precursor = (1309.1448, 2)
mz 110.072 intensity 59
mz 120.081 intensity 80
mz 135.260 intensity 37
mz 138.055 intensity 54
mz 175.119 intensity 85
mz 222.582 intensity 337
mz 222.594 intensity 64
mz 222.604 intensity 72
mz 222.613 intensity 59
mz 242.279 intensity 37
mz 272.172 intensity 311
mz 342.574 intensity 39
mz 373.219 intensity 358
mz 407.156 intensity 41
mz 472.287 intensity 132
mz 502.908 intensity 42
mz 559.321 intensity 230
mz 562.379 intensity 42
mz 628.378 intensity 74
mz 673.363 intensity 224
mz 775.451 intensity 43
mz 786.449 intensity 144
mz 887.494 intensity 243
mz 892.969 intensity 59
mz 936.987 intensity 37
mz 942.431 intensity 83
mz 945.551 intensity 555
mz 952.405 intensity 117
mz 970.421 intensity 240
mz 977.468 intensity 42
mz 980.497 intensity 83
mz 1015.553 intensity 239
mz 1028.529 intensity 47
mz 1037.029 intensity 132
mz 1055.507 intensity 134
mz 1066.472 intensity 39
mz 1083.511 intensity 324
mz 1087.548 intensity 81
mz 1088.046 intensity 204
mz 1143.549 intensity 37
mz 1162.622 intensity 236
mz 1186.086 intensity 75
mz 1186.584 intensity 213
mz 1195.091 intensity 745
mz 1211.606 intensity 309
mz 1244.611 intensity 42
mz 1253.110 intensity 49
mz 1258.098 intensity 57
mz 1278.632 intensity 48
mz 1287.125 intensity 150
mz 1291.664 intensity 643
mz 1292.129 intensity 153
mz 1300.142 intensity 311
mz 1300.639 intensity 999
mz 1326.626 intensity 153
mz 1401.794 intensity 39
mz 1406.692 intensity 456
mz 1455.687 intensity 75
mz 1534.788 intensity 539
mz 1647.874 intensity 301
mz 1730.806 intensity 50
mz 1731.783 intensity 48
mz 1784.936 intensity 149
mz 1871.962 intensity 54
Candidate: IDSQTNSSHLKDEFQTLNSVTPR, 0.99
Modified residues: none | Elemental formula: C110H177N33O41 | Share of listed intensity explained: 79% | Organism: Homo sapiens | Observed mass: 2616.275 Da | Order not fixed by the main ion series: I1-D2, S3-Q4, N6-S7
Fragment matches:
mz 110.072 intensity 59 annotation imm H
mz 120.081 intensity 80 annotation imm F
mz 135.260 intensity 37 annotation unknown
mz 138.055 intensity 54 annotation unknown
mz 175.119 intensity 85 annotation y1
mz 222.582 intensity 337 annotation unknown
mz 222.594 intensity 64 annotation unknown
mz 222.604 intensity 72 annotation unknown
mz 222.613 intensity 59 annotation unknown
mz 242.279 intensity 37 annotation unknown
mz 272.172 intensity 311 annotation y2
mz 342.574 intensity 39 annotation unknown
mz 373.219 intensity 358 annotation y3
mz 407.156 intensity 41 annotation unknown
mz 472.287 intensity 132 annotation y4
mz 502.908 intensity 42 annotation unknown
mz 559.321 intensity 230 annotation y5
mz 562.379 intensity 42 annotation unknown
mz 628.378 intensity 74 annotation unknown
mz 673.363 intensity 224 annotation y6
mz 775.451 intensity 43 annotation unknown
mz 786.449 intensity 144 annotation y7
mz 887.494 intensity 243 annotation y8
mz 892.969 intensity 59 annotation y15²⁺
mz 936.987 intensity 37 annotation unknown
mz 942.431 intensity 83 annotation a9
mz 945.551 intensity 555 annotation unknown
mz 952.405 intensity 117 annotation b9-H2O
mz 970.421 intensity 240 annotation b9
mz 977.468 intensity 42 annotation unknown
mz 980.497 intensity 83 annotation unknown
mz 1015.553 intensity 239 annotation y9
mz 1028.529 intensity 47 annotation unknown
mz 1037.029 intensity 132 annotation y18²⁺
mz 1055.507 intensity 134 annotation a10
mz 1066.472 intensity 39 annotation b10-NH3
mz 1083.511 intensity 324 annotation b10
mz 1087.548 intensity 81 annotation y19²⁺
mz 1088.046 intensity 204 annotation y19²⁺ iso1
mz 1143.549 intensity 37 annotation unknown
mz 1162.622 intensity 236 annotation y10
mz 1186.086 intensity 75 annotation y21-H2O²⁺
mz 1186.584 intensity 213 annotation y21-NH3²⁺
mz 1195.091 intensity 745 annotation y21²⁺
mz 1211.606 intensity 309 annotation b11
mz 1244.611 intensity 42 annotation unknown
mz 1253.110 intensity 49 annotation unknown
mz 1258.098 intensity 57 annotation unknown
mz 1278.632 intensity 48 annotation unknown
mz 1287.125 intensity 150 annotation unknown
mz 1291.664 intensity 643 annotation y11
mz 1292.129 intensity 153 annotation unknown
mz 1300.142 intensity 311 annotation parent-H2O²⁺
mz 1300.639 intensity 999 annotation parent-NH3²⁺
mz 1326.626 intensity 153 annotation b12
mz 1401.794 intensity 39 annotation unknown
mz 1406.692 intensity 456 annotation y12
mz 1455.687 intensity 75 annotation b13
mz 1534.788 intensity 539 annotation y13
mz 1647.874 intensity 301 annotation y14
mz 1730.806 intensity 50 annotation b15
mz 1731.783 intensity 48 annotation unknown
mz 1784.936 intensity 149 annotation y15
mz 1871.962 intensity 54 annotation y16

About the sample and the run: Species sampled: Homo sapiens. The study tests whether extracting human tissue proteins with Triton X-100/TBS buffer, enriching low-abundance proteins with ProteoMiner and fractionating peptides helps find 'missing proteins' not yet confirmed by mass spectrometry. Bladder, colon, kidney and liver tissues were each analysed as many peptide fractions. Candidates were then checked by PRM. Sample conditions: material: kidney tissue; method: LC-MS/MS, Q Exactive HF. The digestion used trypsin. Precursors were fragmented using HCD.